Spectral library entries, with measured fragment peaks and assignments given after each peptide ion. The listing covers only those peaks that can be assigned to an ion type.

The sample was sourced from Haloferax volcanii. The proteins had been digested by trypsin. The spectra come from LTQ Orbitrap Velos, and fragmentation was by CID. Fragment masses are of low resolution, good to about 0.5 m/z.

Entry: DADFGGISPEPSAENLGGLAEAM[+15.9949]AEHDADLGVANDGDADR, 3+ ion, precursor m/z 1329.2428
533.30	43	y5
648.39	24	y6
676.32	27	b7
763.38	39	b8
833.29	25	y8
944.41	24	y18^2
1044.54	31	y20^2
1080.23	36	y21^2
1102.50	93	y11
1103.70	35	y11 isotope
1165.16	28	y23^2
1250.24	39	y25^2
1288.57	36	y13
1289.60	26	y13 isotope
1499.35	309	y30^2 or b30^2
1603.46	96	y32-H2O^2
1612.46	999	y32^2
1613.13	359	b33^2
1655.98	812	y33^2
1712.54	33	y34^2
Match confidence: secure